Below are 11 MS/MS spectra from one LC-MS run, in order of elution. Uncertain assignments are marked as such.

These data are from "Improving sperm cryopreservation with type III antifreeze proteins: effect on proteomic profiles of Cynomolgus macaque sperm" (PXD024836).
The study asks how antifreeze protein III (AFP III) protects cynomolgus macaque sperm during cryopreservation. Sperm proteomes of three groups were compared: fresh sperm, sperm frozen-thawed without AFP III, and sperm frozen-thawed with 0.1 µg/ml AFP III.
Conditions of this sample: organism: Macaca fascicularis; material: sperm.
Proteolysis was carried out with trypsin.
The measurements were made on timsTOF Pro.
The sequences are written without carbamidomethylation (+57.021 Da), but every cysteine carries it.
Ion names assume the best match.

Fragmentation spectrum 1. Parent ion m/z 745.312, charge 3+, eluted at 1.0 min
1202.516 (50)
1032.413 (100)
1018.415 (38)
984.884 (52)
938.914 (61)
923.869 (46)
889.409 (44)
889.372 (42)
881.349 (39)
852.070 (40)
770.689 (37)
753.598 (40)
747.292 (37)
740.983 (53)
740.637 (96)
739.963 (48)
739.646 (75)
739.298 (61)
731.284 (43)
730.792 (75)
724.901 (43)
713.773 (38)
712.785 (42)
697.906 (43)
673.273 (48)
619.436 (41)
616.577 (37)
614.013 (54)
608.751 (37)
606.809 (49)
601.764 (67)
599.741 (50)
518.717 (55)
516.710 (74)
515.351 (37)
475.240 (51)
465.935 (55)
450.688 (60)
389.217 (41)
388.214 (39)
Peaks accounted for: y4 = 388.214, b9-H2O²⁺ = 450.688, y5 = 475.240, b10²⁺ = 516.710, b12-H2O²⁺ = 599.741, y12²⁺ = 601.764, b12²⁺ = 608.751, b13²⁺ = 673.273, b14²⁺ = 730.792, parent-H2O³⁺ = 739.298, parent-NH3³⁺ = 739.646, b18²⁺ = 923.869, y18²⁺ = 938.914, b10 = 1032.413, y12 = 1202.516
Best match: GGQDHHGTQNPSQ[+0.9840]DQGNSPSGK
Conf.: toss-up
Competing matches: GGQDHHGTQNPSQDQGN[+0.9840]SPSGK (long shot)

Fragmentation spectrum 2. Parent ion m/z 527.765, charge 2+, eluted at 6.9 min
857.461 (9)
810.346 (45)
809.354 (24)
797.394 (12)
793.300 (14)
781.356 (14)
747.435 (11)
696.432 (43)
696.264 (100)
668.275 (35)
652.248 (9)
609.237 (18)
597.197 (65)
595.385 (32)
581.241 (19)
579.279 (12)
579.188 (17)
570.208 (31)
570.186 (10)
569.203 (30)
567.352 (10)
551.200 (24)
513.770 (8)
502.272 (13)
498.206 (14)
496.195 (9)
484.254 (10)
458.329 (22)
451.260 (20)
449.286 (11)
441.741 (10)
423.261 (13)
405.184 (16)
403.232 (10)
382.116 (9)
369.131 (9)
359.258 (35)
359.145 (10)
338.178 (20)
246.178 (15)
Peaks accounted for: y2 = 246.178, internal THV = 338.178, y3 = 359.258, b7²⁺ = 405.184, internal THVL = 451.260, y4 = 458.329, internal CTHV = 498.206, a5 = 569.203, b5-H2O = 579.188, y5 = 595.385, b5 = 597.197, a6 = 668.275, b6 = 696.264, y6 = 696.432, a7 = 781.356, b7 = 809.354
Best match: DT[-18.0106]CTHVLVK
Conf.: toss-up
Competing matches: D[-18.0106]TCTHVLVK (long shot)

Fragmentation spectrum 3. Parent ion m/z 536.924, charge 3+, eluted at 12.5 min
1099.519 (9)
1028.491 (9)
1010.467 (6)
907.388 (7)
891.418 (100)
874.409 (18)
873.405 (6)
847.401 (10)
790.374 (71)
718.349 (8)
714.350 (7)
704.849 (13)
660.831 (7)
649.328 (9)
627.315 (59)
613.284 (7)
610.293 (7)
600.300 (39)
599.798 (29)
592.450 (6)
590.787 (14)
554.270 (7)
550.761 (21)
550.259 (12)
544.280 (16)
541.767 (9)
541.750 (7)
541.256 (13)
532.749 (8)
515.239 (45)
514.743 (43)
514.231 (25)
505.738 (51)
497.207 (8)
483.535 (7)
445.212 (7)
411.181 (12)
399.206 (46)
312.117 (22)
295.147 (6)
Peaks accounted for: y2-NH3 = 295.147, b3 = 312.117, y3 = 399.206, b4 = 411.181, y4-NH3 = 497.207, y8-H2O²⁺ = 505.738, y4 = 514.231, y8²⁺ = 514.743, y9-H2O²⁺ = 541.256, y9-NH3²⁺ = 541.750, y9²⁺ = 550.259, y10-H2O²⁺ = 590.787, y10²⁺ = 599.798, y10²⁺ isotope = 600.300, y5-NH3 = 610.293, y5 = 627.315, y11²⁺ = 649.328, y12²⁺ = 704.849, b7 = 718.349, y6 = 790.374, y7-H2O = 873.405, y7-NH3 = 874.409, y7 = 891.418, y8-H2O = 1010.467, y8 = 1028.491, y9 = 1099.519
Best match: EAE[-18.0106]VVAHTYLDSHR
Conf.: likely
Competing matches: E[-18.0106]AEVVAHTYLDSHR (long shot)

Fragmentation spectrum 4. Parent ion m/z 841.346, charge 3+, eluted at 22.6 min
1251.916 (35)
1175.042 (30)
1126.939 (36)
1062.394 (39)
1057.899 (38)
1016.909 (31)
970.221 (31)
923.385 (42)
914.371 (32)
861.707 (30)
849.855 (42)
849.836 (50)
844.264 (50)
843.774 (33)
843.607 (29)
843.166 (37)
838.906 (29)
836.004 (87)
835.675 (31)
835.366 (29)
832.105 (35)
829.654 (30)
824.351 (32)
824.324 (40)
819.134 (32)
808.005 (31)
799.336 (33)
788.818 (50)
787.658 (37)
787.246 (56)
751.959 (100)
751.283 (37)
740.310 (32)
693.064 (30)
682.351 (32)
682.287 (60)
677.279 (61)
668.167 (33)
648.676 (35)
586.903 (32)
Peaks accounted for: y6 = 677.279, b12²⁺ = 682.287, y7 = 824.351, parent-H2O³⁺ = 835.366, parent-NH3³⁺ = 835.675, parent-NH3³⁺ isotope = 836.004, b15²⁺ = 849.855, b16-H2O²⁺ = 914.371, b16²⁺ = 923.385
Best match: TAVHSEFMHDHADYGFPSCEGK
Conf.: toss-up

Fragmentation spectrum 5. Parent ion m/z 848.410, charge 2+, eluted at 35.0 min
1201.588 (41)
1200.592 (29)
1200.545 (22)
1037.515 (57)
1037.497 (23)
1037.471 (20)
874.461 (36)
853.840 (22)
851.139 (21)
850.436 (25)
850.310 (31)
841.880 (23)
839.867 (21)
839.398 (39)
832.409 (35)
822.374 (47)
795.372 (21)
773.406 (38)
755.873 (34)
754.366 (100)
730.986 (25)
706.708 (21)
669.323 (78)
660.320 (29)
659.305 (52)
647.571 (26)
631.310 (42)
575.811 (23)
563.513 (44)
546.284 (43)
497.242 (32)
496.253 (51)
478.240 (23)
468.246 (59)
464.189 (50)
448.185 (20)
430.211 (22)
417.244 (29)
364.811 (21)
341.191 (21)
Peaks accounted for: y3 = 417.244, internal HYY = 464.189, b5-H2O = 478.240, b5 = 496.253, y4 = 546.284, b6 = 659.305, y10-H2O²⁺ = 660.320, y10²⁺ = 669.323, y12²⁺ = 754.366, y6 = 773.406, b7 = 822.374, parent-H2O²⁺ = 839.398, y7 = 874.461, b9 = 1037.471, y8 = 1037.515, y9 = 1200.592, y9 isotope = 1201.588
Best match: TSGLHYYTNLEELR
Conf.: near certain

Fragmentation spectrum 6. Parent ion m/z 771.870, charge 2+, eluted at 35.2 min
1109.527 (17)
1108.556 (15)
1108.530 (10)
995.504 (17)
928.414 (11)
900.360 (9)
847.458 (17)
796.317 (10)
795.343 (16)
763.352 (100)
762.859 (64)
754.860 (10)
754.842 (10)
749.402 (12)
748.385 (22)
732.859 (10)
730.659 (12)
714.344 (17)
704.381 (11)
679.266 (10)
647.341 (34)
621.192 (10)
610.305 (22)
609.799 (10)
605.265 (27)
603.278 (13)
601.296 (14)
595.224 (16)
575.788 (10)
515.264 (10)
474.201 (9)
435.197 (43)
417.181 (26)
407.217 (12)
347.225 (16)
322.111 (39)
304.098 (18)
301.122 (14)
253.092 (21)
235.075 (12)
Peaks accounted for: b2 = 253.092, b3-H2O = 304.098, b3 = 322.111, y3 = 347.225, b4-H2O = 417.181, b4 = 435.197, b5 = 595.224, y6 = 647.341, y13²⁺ = 714.344, y7 = 748.385, parent-H2O²⁺ = 762.859, parent-NH3²⁺ = 763.352, b7 = 795.343, y8 = 847.458, y10 = 1108.556
Best match: DHS[-18.0106]LCTVTGWGLSK
Conf.: very likely

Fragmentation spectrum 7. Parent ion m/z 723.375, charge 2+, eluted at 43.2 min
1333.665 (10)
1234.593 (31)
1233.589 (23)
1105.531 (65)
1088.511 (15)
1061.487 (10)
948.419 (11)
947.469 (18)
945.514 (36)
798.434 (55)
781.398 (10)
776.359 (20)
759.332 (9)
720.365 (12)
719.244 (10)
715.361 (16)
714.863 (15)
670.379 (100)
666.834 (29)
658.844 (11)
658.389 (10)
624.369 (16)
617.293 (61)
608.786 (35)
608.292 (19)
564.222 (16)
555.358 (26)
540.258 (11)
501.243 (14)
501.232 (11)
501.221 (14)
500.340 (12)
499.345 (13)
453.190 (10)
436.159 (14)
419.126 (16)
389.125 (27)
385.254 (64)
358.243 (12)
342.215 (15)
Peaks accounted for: y3 = 385.254, internal QCF = 436.159, b4 = 501.243, y5 = 555.358, internal QCFQ = 564.222, y10-NH3²⁺ = 608.786, y10²⁺ = 617.293, y11²⁺ = 666.834, y6 = 670.379, parent-NH3²⁺ = 714.863, parent-NH3²⁺ isotope = 715.361, b6-NH3 = 759.332, b6 = 776.359, y7-NH3 = 781.398, y7 = 798.434, y8 = 945.514, b8 = 948.419, b9 = 1061.487, y9-NH3 = 1088.511, y9 = 1105.531, y10 = 1233.589, y10 isotope = 1234.593
Best match: LVQCFQN[+0.9840]GLPLR
Conf.: near certain

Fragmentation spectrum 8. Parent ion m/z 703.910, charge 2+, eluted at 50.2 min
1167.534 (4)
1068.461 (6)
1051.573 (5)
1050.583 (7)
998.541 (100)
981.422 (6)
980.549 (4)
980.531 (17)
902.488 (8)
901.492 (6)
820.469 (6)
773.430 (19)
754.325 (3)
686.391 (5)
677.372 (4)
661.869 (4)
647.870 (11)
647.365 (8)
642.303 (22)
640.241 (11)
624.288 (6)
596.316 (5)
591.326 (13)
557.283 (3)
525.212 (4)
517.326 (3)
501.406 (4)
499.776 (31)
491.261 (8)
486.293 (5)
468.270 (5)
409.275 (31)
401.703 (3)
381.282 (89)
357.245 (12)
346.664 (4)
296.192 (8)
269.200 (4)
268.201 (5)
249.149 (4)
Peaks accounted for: a3 = 268.201, b3 = 296.192, y3 = 357.245, a4 = 381.282, b4 = 409.275, y4-H2O = 468.270, y4 = 486.293, y9-NH3²⁺ = 491.261, y9²⁺ = 499.776, internal PQSSLE = 642.303, y12²⁺ = 647.365, y12²⁺ isotope = 647.870, y6 = 686.391, y7 = 773.430, y8 = 901.492, y9-H2O = 980.549, y9 = 998.541, b10 = 1050.583
Best match: ILS[-18.0106]IPQSSLEPLK
Conf.: very likely

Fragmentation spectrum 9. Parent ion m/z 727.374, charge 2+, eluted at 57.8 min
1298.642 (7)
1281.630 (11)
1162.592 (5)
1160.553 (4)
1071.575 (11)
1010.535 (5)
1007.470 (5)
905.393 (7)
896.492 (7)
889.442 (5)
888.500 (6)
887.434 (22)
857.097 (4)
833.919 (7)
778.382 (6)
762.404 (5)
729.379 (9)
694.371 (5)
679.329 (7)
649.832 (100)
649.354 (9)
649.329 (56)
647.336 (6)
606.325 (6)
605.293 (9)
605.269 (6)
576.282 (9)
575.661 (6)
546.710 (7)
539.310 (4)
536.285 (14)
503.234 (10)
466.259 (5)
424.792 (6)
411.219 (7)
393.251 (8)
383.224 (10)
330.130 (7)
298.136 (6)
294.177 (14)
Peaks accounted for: y2 = 294.177, internal PEA = 298.136, y3 = 393.251, internal PEAI = 411.219, y9²⁺ = 536.285, b7-H2O = 606.325, y11²⁺ = 649.329, y7 = 887.434, y9 = 1071.575, b11 = 1160.553
Best match: GVPEAIGHWNVFK
Conf.: likely

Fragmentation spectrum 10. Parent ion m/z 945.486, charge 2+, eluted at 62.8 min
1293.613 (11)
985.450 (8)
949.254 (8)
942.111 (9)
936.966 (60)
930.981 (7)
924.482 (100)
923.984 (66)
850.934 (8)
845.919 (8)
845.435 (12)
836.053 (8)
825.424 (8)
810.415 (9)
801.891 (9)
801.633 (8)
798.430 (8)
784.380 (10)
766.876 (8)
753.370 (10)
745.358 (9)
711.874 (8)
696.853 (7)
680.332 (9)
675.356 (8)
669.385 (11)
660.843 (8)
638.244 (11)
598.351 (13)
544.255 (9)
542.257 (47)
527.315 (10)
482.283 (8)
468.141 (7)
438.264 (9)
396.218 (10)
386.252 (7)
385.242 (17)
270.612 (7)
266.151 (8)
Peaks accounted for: b4 = 385.242, b5-H2O = 438.264, b6 = 527.315, b7 = 598.351, b8 = 669.385, y13²⁺ = 753.370, b9 = 798.430, y15²⁺ = 845.435, b16²⁺ = 850.934, parent-NH3²⁺ = 936.966
Best match: SLALAAAAEHKLETMYK[+43.0058]
Conf.: toss-up
Competing matches: SLALAAAAEHK[+43.0058]LETMYK (long shot)

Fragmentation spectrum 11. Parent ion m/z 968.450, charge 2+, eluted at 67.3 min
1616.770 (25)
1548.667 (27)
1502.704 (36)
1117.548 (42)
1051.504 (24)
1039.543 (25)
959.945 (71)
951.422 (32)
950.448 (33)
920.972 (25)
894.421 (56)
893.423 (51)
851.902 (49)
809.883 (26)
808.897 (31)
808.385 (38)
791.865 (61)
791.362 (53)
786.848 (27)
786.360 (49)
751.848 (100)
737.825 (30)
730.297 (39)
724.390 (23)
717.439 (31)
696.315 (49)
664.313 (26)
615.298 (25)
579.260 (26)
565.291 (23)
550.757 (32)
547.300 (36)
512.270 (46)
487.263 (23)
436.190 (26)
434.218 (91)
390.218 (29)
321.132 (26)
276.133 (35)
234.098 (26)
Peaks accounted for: b2 = 276.133, y3 = 321.132, y4 = 434.218, y5 = 547.300, b12²⁺ = 751.848, b13²⁺ = 808.385, b14²⁺ = 851.902, y8-H2O = 893.423, y8-H2O isotope = 894.421, parent-NH3²⁺ = 959.945
Best match: FQLPDWHTNSYLLSTN
Conf.: likely